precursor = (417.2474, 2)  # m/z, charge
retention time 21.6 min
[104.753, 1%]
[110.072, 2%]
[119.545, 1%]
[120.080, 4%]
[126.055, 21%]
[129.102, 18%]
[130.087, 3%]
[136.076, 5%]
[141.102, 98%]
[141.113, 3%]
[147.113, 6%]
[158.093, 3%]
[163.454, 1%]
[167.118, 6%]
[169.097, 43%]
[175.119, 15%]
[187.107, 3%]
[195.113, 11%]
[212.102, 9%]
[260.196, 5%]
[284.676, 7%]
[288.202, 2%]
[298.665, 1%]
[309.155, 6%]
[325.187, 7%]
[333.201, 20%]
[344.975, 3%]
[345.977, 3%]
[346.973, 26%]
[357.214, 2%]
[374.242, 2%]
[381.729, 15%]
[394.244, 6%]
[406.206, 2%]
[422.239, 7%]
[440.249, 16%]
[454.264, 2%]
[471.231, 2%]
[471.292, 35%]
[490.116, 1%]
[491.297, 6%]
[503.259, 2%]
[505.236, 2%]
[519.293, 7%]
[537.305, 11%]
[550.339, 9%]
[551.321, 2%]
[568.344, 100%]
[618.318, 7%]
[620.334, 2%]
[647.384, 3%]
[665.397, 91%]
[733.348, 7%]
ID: APPPPNLK [secure, 99%]
Modifications: none
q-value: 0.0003
Source protein: Crumbs cell polarity complex component 3 (CRB3, A0A4X1VQQ4)
Taxon: Sus scrofa
Observed mass: 832.480 Da
Residues the ladder does not order: none
Explained peaks: 147.11 y1; 260.20 y2; 374.24 y3; 471.29 y4; 568.34 y5; 284.68 y5²⁺; 665.40 y6; 333.20 y6²⁺; 381.73 y7²⁺; 169.10 b2; 129.10 y1-H2O; 130.09 y1-NH3; 357.21 y3-NH3; 454.26 y4-NH3; 551.32 y5-NH3; 141.10 a2; 167.12 int PP-CO; 195.11 int PP; 212.10 int PN; 309.16 int PPN; 325.19 int PNL; 406.21 int PPPN; 422.24 int PPNL; 503.26 int PPPPN; 519.29 int PPPNL

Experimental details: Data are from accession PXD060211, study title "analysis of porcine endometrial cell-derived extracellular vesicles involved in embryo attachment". The sample was sourced from Sus scrofa domesticus. Digestion was done with trypsin. Acquisition was done on Q Exactive.